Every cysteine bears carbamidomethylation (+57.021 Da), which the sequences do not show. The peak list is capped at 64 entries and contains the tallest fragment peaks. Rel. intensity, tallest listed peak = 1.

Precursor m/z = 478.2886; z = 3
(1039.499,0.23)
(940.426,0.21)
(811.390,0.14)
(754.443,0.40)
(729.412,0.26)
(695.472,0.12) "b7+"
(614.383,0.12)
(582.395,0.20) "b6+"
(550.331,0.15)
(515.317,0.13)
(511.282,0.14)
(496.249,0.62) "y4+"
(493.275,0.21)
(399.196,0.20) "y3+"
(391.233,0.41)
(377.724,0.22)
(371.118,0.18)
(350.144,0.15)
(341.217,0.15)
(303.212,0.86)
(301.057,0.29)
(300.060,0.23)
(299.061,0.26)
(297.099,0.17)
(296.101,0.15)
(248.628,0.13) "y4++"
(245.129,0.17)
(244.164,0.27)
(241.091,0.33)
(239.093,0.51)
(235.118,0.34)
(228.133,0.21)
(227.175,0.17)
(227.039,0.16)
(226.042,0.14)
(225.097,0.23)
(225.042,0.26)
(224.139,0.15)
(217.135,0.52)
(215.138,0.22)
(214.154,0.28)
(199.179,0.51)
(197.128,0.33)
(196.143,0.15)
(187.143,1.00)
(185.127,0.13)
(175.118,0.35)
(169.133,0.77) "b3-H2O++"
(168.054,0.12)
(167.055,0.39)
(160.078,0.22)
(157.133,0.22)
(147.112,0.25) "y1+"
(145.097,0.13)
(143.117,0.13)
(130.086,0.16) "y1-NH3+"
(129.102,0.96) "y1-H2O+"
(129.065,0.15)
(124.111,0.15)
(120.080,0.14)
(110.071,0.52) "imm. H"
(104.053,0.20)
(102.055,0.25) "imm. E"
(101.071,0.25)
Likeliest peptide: KLILGGIEIPHDK (90%)
Mods: none | Monoisotopic mass: 1431.8449 Da | Intensity explained: 24% | Bonds covered: 5 of 12 | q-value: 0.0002 | Taxon: Nitrospira moscoviensis | Precursor neutral mass: 1431.844 Da | Order taken from the database: K1-G6, E8-I9, H11-D12

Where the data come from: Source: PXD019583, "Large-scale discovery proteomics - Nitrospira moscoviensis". The biological source of the sample is Nitrospira moscoviensis. Conditions of this sample: run type: fraction series; strain: M-1; genome: NZ_CP011801.1; material: cells; medium: NOB mineral salts medium with nitrite; setting: membrane bioreactor, steady state; extract: soluble protein fraction, high pH reversed-phase fractionated; fraction: high pH fraction 6. The proteins underwent trypsin digestion. Spectrometer: Q Exactive.